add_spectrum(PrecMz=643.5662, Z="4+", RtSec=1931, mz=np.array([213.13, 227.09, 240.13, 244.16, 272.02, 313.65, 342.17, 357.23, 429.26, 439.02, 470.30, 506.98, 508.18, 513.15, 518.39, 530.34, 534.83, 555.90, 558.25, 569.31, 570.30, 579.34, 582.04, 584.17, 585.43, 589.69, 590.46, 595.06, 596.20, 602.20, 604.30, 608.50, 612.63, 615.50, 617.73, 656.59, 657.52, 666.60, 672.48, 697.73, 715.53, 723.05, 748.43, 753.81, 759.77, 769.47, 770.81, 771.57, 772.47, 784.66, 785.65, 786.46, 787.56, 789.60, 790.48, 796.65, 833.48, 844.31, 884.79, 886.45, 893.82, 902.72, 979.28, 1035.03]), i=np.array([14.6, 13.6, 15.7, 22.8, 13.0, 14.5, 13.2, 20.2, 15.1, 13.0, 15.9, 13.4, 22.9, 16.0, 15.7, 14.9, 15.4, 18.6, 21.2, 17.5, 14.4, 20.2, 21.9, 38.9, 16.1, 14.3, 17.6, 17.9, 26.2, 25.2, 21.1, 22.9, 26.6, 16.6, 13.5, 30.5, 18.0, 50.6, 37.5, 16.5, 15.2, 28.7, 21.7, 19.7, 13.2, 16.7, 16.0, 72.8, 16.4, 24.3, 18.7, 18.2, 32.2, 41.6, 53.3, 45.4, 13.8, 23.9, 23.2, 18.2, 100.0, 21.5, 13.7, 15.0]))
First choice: AIEDEGGNPDEIEITSEGNKKTPK
Est. probability: 99%
Molecular formula: C107H175N29O44 | Precursor error: +0.4 ppm | Intensity explained: 26% | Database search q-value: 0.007 | Precursor neutral mass: 2570.236 Da | Order taken from the database: A1-I2, E3-D4, G7-N8, P9-D10, E13-G18, N19-T22, P23-K24
Fragment assignments: y2 at 244.16, b4 at 429.26, b5 at 558.25, y12²⁺ at 666.60, b7 or y19³⁺ at 672.48, y6 at 715.53, y13²⁺ at 723.05, y14²⁺ at 787.56, y22³⁺ at 796.65, y16²⁺ at 893.82, y18²⁺ at 979.28

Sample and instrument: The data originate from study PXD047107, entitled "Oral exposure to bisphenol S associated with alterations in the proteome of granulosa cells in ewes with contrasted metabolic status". organism=Ovis aries. The study examines how chronic oral bisphenol S exposure (0 or 50 µg/kg/day) affects the granulosa cell proteome of ewes on restricted or well-fed diets, in a 2x2 design with 4 pooled biological replicates per group. Conditions of this sample: strain: Ile-de-France; material: granulosa cells from preovulatory follicles; fraction: gel band 1. Proteolytic enzyme: trypsin. The instrument in this experiment was LTQ Orbitrap Velos. Fragments were measured at unit resolution, so match them within 0.5 m/z.